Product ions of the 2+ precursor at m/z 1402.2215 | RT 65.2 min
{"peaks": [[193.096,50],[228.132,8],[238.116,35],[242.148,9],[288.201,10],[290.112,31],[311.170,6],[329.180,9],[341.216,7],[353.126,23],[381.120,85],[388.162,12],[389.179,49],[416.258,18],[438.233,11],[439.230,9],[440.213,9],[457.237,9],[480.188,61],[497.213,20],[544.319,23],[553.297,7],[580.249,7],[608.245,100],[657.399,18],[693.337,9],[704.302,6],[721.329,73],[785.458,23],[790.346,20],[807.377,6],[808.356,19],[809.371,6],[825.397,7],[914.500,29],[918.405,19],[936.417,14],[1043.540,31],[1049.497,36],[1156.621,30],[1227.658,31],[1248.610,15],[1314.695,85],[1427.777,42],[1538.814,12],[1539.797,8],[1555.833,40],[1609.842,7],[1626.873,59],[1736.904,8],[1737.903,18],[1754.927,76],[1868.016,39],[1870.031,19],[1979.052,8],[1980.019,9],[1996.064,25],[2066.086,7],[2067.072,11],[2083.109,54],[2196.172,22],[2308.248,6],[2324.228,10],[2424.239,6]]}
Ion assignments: {"288.201": "y2", "416.258": "y3", "544.319": "y4", "657.399": "y5", "785.458": "y6", "914.500": "y7", "1043.540": "y8", "1156.621": "y9", "1227.658": "y10", "1314.695": "y11", "1427.777": "y12", "1555.833": "y13", "1626.873": "y14", "1754.927": "y15", "1868.016": "y16", "1996.064": "y17", "2083.109": "y18", "2196.172": "y19", "2324.228": "y20", "381.120": "b2", "480.188": "b3", "608.245": "b4", "721.329": "b5", "808.356": "b6", "936.417": "b7", "1049.497": "b8", "1538.814": "y13-NH3", "1609.842": "y14-NH3", "1736.904": "y15-H2O", "1737.903": "y15-NH3", "1979.052": "y17-NH3", "2066.086": "y18-NH3", "704.302": "b5-NH3", "790.346": "b6-H2O", "918.405": "b7-H2O", "193.096": "a1", "353.126": "a2", "580.249": "a4", "693.337": "a5", "228.132": "int(VQ)", "242.148": "int(QL)", "311.170": "int(QLS-H2O)", "329.180": "int(QLS)", "341.216": "int(VQL)", "388.162": "int(C(cam)VQ)", "457.237": "int(QLSQ)", "2067.072": "y18-NH3 isotope"}
Putative peptide: (cam)-YC(cam)VQLSQIQAQISALEEQLQQIR
Match probability: 90%
Modified residues: carbamidomethylation on the N-terminus and carbamidomethylation on C2
Molecular formula: C120H199N35O40S
Explained intensity: 84%
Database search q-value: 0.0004
Measured neutral mass: 2802.428 Da
Residues whose order the peaks leave open: Y1-C2, I22-R23

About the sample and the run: Sample details: material: lung. The digesting enzyme was trypsin. Frag. method: HCD.